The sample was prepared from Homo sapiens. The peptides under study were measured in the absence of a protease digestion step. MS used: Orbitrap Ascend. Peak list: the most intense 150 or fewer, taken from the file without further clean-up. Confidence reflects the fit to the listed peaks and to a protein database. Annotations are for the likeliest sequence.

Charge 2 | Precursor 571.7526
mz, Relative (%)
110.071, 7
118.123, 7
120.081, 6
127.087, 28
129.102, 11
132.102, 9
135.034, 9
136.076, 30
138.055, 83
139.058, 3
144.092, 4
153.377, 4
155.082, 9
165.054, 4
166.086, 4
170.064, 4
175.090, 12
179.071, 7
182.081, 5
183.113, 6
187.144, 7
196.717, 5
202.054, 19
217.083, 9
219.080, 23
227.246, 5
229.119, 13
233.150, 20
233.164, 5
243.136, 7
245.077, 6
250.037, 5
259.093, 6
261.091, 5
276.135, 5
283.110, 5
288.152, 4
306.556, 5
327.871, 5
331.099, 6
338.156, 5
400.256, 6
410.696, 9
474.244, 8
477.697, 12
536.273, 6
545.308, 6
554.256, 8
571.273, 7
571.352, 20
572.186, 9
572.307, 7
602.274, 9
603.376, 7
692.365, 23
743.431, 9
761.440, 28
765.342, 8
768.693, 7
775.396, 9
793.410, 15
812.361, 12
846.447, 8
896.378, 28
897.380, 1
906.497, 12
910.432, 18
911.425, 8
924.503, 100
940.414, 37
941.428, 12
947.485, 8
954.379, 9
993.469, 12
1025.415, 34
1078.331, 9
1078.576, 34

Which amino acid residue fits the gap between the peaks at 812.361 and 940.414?
The difference is 128.053, which corresponds to glutamine (Q), residue mass 128.059.

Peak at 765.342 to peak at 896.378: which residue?
Gap of 131.036 observed, consistent with residue mass 131.040 for methionine (M).

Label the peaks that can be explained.
812.361 y6 | 940.414 y7 +Q | 602.274 b5 | 765.342 b6 +Y | 896.378 b7 +M | 1025.415 b8 +E | 229.119 y2-H2O | 175.090 a2 | 136.076 imm(Y) | 897.380 b7 M+1

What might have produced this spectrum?
1. AMQDRYMEV: very strong, 99%